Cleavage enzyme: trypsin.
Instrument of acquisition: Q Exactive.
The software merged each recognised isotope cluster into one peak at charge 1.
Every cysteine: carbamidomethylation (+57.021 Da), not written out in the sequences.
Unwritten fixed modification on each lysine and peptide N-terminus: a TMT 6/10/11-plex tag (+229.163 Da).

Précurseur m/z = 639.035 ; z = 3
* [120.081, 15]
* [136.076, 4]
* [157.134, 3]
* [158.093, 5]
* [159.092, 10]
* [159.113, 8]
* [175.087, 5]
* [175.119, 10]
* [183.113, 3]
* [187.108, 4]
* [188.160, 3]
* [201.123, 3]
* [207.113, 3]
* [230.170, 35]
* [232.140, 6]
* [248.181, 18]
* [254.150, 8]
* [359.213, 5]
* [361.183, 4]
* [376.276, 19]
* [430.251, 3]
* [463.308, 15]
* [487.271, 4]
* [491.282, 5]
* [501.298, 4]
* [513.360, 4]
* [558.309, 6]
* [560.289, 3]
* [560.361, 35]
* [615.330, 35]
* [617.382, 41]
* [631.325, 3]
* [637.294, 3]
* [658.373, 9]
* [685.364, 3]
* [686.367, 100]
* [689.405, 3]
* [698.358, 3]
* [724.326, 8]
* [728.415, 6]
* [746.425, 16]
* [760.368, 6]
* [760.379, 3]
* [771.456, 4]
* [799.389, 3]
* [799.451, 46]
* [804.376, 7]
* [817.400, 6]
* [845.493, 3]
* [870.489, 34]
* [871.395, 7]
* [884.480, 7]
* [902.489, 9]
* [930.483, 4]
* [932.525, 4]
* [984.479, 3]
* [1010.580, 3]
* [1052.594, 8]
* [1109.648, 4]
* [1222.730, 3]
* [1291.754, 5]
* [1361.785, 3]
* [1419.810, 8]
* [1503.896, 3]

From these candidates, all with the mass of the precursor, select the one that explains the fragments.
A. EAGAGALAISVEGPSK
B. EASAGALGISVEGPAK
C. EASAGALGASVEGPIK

Which one? A, EAGAGALAISVEGPSK. The matched b and y ions number 15 for A, 3 for B and 3 for C.

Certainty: 99%
Ions assigned:
159.113 → int. SV-CO
183.113 → int. IS-H2O
187.108 → int. SV
201.123 → int. IS
230.170 → whole tag
359.213 → b1
376.276 → y1
430.251 → b2
463.308 → y2
487.271 → b3
558.309 → b4
560.361 → y3
615.330 → b5
617.382 → y4
658.373 → a6
686.367 → b6
728.415 → y5-H2O
746.425 → y5
771.456 → a7
799.451 → b7
845.493 → y6
870.489 → b8
932.525 → y7
1052.594 → b10-H2O